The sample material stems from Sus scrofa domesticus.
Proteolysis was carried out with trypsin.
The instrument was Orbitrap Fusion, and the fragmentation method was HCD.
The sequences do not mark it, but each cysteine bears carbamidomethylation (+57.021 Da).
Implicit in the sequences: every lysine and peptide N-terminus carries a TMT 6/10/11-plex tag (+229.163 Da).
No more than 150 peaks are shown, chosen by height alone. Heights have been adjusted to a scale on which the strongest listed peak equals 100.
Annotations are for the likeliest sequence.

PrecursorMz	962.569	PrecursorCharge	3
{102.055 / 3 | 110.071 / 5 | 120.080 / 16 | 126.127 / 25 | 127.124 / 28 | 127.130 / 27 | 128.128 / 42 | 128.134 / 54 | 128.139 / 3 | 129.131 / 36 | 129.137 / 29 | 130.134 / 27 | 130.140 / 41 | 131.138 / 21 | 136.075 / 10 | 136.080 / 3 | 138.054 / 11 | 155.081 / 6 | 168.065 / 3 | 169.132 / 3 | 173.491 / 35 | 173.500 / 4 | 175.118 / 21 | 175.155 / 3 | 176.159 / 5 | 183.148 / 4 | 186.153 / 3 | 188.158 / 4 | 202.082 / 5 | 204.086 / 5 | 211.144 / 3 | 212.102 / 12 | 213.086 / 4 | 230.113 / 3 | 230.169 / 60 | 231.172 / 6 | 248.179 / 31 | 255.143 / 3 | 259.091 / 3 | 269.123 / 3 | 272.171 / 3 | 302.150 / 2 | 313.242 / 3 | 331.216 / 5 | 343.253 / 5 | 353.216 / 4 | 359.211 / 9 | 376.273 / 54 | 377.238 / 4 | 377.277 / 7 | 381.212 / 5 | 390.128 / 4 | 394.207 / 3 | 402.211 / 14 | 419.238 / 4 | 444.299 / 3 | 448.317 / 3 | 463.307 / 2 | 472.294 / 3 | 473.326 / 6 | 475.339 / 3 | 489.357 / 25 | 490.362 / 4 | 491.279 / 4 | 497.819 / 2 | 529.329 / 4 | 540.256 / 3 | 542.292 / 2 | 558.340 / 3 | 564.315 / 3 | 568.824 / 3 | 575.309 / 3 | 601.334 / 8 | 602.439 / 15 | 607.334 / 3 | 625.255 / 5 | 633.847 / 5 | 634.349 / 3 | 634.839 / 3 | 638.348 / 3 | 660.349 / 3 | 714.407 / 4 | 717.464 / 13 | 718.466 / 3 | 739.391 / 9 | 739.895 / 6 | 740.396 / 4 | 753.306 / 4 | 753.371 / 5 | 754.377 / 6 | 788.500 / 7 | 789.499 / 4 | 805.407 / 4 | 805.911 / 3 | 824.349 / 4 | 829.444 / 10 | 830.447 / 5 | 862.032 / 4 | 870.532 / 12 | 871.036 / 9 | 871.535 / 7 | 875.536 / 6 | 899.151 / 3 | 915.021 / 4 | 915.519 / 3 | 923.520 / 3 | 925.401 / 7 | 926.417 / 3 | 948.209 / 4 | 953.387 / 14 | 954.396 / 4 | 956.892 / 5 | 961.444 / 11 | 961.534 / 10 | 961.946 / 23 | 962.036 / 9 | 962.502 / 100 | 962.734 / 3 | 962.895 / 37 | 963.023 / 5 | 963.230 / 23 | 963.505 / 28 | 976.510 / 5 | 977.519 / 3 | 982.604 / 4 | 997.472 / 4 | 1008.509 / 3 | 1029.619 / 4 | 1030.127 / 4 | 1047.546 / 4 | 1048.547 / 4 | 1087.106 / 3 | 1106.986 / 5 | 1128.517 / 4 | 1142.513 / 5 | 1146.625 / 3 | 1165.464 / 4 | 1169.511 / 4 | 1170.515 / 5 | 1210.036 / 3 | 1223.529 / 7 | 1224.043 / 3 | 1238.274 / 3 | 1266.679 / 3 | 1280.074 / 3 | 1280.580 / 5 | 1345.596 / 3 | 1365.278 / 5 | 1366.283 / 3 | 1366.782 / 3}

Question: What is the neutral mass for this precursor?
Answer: 2884.685 Da, which is the difference m/z − 1.00728 multiplied by 3.

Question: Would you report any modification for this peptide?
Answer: The answer is no.

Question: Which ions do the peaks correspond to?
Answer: 175.118 = y1 +R, 331.216 = y3^2 +EK, 529.329 = y7^2, 870.532 = y11^2, 359.211 = b1 +E, 472.294 = b2 +I, 601.334 = b3 +E, 829.444 = b5 +LD, 976.510 = b6 +F, 1047.546 = b7 +A, 1146.625 = b8 +V, 915.021 = b12^2, 862.032 = y11-17^2, 444.299 = a2, 956.892 = parent-17^3, 102.055 = imm(E), 120.080 = imm(F), 230.169 = cleaved tag, 126.127 = tag reporter, 127.124 = tag reporter, 127.130 = tag reporter, 128.128 = tag reporter, 128.134 = tag reporter, 128.139 = tag reporter, 129.131 = tag reporter, 129.137 = tag reporter, 130.134 = tag reporter, 130.140 = tag reporter, 131.138 = tag reporter, 231.172 = cleaved tag M+1, 830.447 = b5 M+1, 871.036 = y11^2 M+1, 871.535 = y11^2 M+2, 915.519 = b12^2 M+1, 977.519 = b6 M+1, 1048.547 = b7 M+1

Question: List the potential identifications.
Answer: EIELDFAVPLKDVTVPEKR
Probability: 99%